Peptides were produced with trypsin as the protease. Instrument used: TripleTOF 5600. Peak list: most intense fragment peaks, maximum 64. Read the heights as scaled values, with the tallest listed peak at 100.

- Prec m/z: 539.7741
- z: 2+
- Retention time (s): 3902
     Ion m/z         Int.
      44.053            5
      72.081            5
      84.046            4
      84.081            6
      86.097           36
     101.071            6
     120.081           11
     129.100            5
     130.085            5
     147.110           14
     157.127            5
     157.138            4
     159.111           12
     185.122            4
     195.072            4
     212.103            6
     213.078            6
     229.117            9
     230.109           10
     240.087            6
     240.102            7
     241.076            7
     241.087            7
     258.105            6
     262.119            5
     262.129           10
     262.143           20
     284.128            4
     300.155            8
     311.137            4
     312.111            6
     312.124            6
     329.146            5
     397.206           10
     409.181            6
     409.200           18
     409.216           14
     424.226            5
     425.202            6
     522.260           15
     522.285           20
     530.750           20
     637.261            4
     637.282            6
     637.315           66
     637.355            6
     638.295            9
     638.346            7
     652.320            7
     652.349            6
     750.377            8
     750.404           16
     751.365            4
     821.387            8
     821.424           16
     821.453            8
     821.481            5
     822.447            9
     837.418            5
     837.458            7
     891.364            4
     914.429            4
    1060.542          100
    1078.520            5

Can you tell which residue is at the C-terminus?
Residue: lysine (K).

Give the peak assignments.
y1 +K (147.110), y2 +D (262.143), y3 +F (409.216), y4 +L (522.285), y5 +D (637.315), y6 +I (750.404), y7 +A (821.453), b2 +QE (258.105), b3 +A (329.146), y1-18 (129.100), y1-17 (130.085), b2-18 (240.102), b2-17 (241.087), b3-18 (311.137), b3-17 (312.124), b4-18 (424.226), b4-17 (425.202), b6-18 (652.320), b8-18 (914.429), a1 (101.071), a2 (230.109), p-18^2 (530.750), ID internal (229.117), AID internal (300.155), immonium E-18 (84.046), immonium K-17 (84.081), immonium L/I (86.097), immonium F (120.081)

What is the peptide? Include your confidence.
QEAIDLFDK [firm]

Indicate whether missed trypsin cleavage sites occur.
Count: 0.

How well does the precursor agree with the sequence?
Taking 539.7744 as the calculated m/z, the error equals -0.5 ppm.